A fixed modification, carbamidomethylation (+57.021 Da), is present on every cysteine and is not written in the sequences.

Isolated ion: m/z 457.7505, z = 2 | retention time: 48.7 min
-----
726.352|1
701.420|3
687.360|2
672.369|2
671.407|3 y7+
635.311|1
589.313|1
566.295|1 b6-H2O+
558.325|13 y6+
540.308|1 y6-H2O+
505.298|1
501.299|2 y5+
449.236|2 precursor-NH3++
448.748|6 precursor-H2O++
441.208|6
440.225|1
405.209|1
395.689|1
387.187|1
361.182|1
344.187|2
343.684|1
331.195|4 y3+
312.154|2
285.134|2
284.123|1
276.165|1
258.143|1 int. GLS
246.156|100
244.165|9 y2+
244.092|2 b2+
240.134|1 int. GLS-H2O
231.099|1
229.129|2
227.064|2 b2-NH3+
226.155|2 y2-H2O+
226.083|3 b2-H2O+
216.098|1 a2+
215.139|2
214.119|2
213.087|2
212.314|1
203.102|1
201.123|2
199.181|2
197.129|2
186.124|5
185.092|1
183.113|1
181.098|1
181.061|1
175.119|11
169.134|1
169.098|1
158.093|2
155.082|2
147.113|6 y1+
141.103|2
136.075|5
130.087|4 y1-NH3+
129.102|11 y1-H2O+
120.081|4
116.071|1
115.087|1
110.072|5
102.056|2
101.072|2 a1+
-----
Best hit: QDIGGLSPK
Conf.: 0.99
Mods: none
Elemental formula: C39H67N11O14
Precursor mass error: -0.5 ppm
Bonds covered: 6 of 8
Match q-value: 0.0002
Source protein: Gamma-aminobutyric acid receptor subunit alpha-3 (Gabra3, P26049)
Residues: 43-51
Residues the ladder does not order: Q1-D2, G5-L6

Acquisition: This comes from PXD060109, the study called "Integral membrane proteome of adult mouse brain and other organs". Species of origin: Mus musculus. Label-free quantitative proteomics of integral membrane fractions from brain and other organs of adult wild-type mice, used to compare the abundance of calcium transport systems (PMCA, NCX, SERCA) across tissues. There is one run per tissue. The sample: genotype: wild type; material: forebrain; extract: integral membrane fraction (carbonate-extracted); time: adult. The protease here was trypsin.